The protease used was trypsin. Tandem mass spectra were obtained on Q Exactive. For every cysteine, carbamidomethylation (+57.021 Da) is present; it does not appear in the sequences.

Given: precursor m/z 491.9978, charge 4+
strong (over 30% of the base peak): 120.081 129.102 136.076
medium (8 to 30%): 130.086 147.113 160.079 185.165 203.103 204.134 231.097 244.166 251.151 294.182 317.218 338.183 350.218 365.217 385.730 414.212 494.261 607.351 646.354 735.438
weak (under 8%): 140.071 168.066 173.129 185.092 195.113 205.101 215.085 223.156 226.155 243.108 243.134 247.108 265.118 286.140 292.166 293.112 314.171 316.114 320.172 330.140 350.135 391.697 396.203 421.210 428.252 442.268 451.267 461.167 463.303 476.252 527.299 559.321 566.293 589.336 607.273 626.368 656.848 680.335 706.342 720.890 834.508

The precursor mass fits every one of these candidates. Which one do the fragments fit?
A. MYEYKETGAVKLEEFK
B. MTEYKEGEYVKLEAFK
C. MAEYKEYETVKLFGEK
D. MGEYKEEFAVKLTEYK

Answer: B, MTEYKEGEYVKLEAFK. Matched b and y ions stand at 2 for A, 9 for B, 1 for C and 2 for D.

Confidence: firm
Explained peaks: imm(F) = 120.08; y1-H2O+ = 129.10; y1-NH3+ = 130.09; imm(Y) = 136.08; y1+ = 147.11; a2+ = 205.10; b2-H2O+ = 215.09; y2+ = 294.18; int. LEA = 314.17; int. EGE = 316.11; int. GEY = 350.14; y3+ = 365.22; int. EYK = 421.21; int. KLEA = 442.27; y4-H2O+ = 476.25; y4+ = 494.26; y5-H2O+ = 589.34; y5+ = 607.35; y11++ = 656.85; y12++ = 720.89; y6+ = 735.44; y7+ = 834.51